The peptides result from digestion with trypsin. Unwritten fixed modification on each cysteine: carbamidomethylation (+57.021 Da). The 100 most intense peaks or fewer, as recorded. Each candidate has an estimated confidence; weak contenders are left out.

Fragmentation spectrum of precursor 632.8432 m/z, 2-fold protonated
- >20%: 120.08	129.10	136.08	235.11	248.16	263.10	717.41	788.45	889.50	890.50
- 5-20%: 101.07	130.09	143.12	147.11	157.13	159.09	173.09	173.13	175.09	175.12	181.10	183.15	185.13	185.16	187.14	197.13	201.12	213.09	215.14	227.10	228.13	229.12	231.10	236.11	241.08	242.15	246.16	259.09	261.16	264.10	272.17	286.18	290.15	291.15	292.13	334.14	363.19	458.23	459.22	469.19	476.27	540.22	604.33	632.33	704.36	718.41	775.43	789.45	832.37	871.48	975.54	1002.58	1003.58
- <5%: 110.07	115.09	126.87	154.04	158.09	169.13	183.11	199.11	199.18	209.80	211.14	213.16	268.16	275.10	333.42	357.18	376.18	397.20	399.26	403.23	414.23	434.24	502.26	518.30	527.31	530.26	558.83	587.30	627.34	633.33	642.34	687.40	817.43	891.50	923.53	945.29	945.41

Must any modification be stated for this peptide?
No, nothing to report.

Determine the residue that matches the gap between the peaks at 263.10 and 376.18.
The gap amounts to 113.08; the matching residue is leucine or isoleucine (L/I) at residue mass 113.08.

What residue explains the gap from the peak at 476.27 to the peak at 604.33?
The gap amounts to 128.06; the matching residue is glutamine (Q) at residue mass 128.06.

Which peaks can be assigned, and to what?
y1 +K 147.11
y2 +T 248.16
y3 +D 363.19
y4 +L 476.27
y5 +Q 604.33
y6 +L 717.41
y7 +A 788.45
y8 +T 889.50
y9 +I 1002.58
b2 +DF 263.10
b3 +I 376.18
y1-H2O 129.10
y1-NH3 130.09
y5-NH3 587.30
y8-H2O 871.48
b4-H2O 459.22
b5-H2O 530.26
a2 235.11
int AL-CO 157.13
int TA 173.09
int AL 185.13
int IT-CO 187.14
int IT-H2O 197.13
int LD-CO 201.12
int IT 215.14
int LD 229.12
int LQ 242.15
int FI 261.16
int ITA-H2O 268.16
int ITA 286.18
int QLD 357.18
int ITAL 399.26
int TALQ 414.23
int QLDT 458.23
imm. Q 101.07
imm. F 120.08
a2+i 236.11
b2+i 264.10
y6+i 718.41
y7+i 789.45
y8+i 890.50
y8+2i 891.50
y9+i 1003.58

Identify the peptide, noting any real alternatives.
DFITALQLDTK 0.99

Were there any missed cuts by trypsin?
No.